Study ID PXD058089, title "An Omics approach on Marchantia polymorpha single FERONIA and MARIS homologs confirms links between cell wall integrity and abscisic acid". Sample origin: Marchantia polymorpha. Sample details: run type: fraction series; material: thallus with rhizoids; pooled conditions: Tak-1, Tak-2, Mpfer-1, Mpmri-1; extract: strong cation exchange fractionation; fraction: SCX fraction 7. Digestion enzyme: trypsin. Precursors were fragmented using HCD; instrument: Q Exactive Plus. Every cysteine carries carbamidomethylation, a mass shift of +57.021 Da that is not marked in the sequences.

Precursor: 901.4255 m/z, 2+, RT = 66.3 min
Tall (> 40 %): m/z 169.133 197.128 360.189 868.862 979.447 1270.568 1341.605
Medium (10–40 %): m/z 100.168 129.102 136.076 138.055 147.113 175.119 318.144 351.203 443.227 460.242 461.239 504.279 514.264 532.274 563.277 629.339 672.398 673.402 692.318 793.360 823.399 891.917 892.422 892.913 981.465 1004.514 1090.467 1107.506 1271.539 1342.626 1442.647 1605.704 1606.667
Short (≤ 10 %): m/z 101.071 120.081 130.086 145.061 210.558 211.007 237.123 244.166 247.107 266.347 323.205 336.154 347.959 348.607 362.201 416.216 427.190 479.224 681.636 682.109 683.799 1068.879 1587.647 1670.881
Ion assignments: y1 = 147.113 | y4 = 362.201 | y6 = 563.277 | y7 = 692.318 | y8 = 793.360 | y9 = 979.447 | y10 = 1107.506 | y11 = 1270.568 | y12 = 1341.605 | y13 = 1442.647 | y14 = 1605.704 | b2 = 197.128 | b3 = 360.189 | b4 = 461.239 | b5 = 532.274 | b7 = 823.399 | y1-H2O = 129.102 | y1-NH3 = 130.086 | y10-NH3 = 1090.467 | b4-H2O = 443.227 | b5-H2O = 514.264 | a2 = 169.133 | a5 = 504.279 | prec-H2O++ = 892.422 | prec-NH3++ = 892.913 | SG internal = 145.061 | YTA-H2O internal = 318.144 | YTA internal = 336.154 | imm. Q = 101.071 | imm. Y = 136.076
First choice: PVYTAYQWTENSSGAK (firm, 99%)
Calculated monoisotopic mass: 1800.8319 Da
Bonds covered: 11 of 15
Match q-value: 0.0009
Organism: Marchantia polymorpha
Precursor neutral mass: 1800.836 Da